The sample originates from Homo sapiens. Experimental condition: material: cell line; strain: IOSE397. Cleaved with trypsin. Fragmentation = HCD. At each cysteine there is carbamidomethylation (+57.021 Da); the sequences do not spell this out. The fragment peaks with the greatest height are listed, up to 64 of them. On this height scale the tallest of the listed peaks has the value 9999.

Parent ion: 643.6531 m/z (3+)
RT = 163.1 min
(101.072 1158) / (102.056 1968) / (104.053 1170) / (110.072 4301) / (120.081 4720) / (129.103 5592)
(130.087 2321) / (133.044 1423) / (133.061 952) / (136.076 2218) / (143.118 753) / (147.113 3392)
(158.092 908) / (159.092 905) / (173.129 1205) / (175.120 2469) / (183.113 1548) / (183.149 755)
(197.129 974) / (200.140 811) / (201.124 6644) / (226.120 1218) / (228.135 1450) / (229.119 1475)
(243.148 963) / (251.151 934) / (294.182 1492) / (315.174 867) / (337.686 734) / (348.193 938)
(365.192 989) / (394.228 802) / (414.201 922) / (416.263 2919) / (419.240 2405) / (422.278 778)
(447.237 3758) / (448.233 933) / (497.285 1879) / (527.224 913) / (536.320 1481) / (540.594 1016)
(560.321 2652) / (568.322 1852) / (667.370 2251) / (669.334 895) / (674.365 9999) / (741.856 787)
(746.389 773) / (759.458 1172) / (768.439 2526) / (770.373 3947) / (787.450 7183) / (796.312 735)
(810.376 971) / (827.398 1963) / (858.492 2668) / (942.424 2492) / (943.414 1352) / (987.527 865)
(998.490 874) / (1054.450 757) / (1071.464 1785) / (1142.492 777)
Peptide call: (pyro)-QVVHLNLAEDCMNKFK
Certainty: 99%
Lower-ranked matches: none close
Modified residues: cyclisation to pyroglutamate on the N-terminus | Theoretical neutral mass: 1927.9284 Da | Precursor mass error: +4.7 ppm | Intensity explained: 63% | Source protein: Syntaxin-binding protein 3 (STXBP3, O00186) | Protein positions: 344-359 | Taxon: Homo sapiens
Peak assignments:
(101.072 1158) [Q immonium] / (102.056 1968) [E immonium] / (104.053 1170) [M immonium] / (110.072 4301) [H immonium] / (120.081 4720) [F immonium] / (129.103 5592) [y1-H2O]
(130.087 2321) [y1-NH3] / (133.044 1423) [C(cam) immonium] / (133.061 952) [?] / (136.076 2218) [?] / (143.118 753) [?] / (147.113 3392) [y1]
(158.092 908) [?] / (159.092 905) [?] / (173.129 1205) [?] / (175.120 2469) [?] / (183.113 1548) [a2] / (183.149 755) [?]
(197.129 974) [?] / (200.140 811) [int. LN-CO] / (201.124 6644) [?] / (226.120 1218) [?] / (228.135 1450) [int. LN] / (229.119 1475) [?]
(243.148 963) [int. NK] / (251.151 934) [int. HL] / (294.182 1492) [y2] / (315.174 867) [?] / (337.686 734) [b6++] / (348.193 938) [?]
(365.192 989) [int. HLN] / (394.228 802) [b7++] / (414.201 922) [y6++] / (416.263 2919) [?] / (419.240 2405) [a4] / (422.278 778) [y3]
(447.237 3758) [b4] / (448.233 933) [?] / (497.285 1879) [?] / (527.224 913) [?] / (536.320 1481) [y4] / (540.594 1016) [y13+++]
(560.321 2652) [b5] / (568.322 1852) [?] / (667.370 2251) [?] / (669.334 895) [?] / (674.365 9999) [b6] / (741.856 787) [y12++]
(746.389 773) [?] / (759.458 1172) [a7] / (768.439 2526) [?] / (770.373 3947) [?] / (787.450 7183) [b7] / (796.312 735) [?]
(810.376 971) [?] / (827.398 1963) [y6] / (858.492 2668) [b8] / (942.424 2492) [y7] / (943.414 1352) [?] / (987.527 865) [b9]
(998.490 874) [?] / (1054.450 757) [?] / (1071.464 1785) [y8] / (1142.492 777) [y9]